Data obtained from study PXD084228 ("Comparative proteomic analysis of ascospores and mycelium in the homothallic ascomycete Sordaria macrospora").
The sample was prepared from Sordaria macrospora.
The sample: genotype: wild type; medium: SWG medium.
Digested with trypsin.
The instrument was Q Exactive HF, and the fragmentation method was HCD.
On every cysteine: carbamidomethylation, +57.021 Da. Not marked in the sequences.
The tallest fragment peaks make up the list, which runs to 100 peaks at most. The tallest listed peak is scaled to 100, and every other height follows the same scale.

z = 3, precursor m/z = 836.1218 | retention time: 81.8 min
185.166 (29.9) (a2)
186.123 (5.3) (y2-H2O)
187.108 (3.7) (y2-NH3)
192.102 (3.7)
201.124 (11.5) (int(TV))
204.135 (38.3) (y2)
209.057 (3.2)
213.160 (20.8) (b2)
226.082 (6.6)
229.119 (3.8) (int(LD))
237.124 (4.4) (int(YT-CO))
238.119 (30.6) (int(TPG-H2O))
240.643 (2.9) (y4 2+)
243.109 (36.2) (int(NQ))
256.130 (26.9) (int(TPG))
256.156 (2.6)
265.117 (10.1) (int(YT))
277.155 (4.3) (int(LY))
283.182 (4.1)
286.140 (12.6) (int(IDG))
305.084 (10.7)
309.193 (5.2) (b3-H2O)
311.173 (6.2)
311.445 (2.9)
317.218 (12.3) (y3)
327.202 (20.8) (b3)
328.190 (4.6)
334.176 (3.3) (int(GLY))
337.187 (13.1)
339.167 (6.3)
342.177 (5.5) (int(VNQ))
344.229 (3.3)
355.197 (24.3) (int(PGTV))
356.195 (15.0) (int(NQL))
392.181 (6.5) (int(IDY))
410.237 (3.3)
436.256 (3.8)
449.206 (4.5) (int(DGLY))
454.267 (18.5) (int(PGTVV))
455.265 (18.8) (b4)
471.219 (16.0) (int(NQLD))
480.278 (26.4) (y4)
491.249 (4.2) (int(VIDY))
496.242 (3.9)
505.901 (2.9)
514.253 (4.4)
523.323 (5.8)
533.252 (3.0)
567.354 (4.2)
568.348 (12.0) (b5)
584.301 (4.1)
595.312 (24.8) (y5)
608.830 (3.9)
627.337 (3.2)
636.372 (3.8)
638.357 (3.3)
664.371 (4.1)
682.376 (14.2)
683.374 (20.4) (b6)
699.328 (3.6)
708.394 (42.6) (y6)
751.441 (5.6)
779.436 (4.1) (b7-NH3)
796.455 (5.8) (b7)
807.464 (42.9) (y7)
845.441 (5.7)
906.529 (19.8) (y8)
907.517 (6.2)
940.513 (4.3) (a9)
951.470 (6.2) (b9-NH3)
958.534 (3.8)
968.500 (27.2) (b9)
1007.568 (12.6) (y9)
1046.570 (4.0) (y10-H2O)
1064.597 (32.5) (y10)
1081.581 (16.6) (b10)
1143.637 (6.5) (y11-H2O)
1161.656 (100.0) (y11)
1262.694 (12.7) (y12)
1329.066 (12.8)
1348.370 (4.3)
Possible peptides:
#1 LVNQLDIDGLYTPGTVVIDYLGK [99%]
Modifications: none; Calculated mass: 2505.3367 Da; Error: +2.8 ppm; Matched intensity: 82%; Bond coverage: 19 of 22; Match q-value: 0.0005; Source protein: Clustered mitochondria protein homolog (CLU1, A0A8S8ZTN5); Species: Sordaria macrospora